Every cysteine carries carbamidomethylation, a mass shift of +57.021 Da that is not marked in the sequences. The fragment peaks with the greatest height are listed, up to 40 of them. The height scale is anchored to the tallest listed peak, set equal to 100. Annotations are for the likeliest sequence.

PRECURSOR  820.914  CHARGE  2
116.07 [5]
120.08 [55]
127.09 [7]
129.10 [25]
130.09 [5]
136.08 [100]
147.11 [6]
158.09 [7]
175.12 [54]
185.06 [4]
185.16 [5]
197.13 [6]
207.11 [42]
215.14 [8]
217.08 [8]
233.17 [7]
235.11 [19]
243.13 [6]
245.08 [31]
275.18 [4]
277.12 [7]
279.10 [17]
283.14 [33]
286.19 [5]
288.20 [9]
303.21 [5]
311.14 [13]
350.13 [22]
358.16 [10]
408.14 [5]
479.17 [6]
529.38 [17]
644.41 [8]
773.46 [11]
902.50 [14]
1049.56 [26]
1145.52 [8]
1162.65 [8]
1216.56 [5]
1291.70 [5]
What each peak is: 175.12: y1 +R | 303.21: y2 +K | 529.38: y4 +LL | 644.41: y5 +D | 773.46: y6 +E | 902.50: y7 +E | 1049.56: y8 +F | 1162.65: y9 +L | 1291.70: y10 +E | 235.11: b2 +AY | 350.13: b3 +D | 479.17: b4 +E | 158.09: y1-NH3 | 286.19: y2-NH3 | 207.11: a2 | 215.14: int. EL-CO | 217.08: int. DE-CO | 243.13: int. EL | 245.08: int. DE | 277.12: int. FE | 279.10: int. YD | 408.14: int. YDE | 120.08: imm F | 136.08: imm Y
Putative peptide: AYDELFEEDLLKR (prob. 0.99)
Modified residues: none
Theoretical neutral mass: 1639.8094 Da
Explained intensity: 76%
Bond coverage: 10 of 12
Order taken from the database: A1-Y2

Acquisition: Cleaved with trypsin. Spectra were acquired by HCD fragmentation.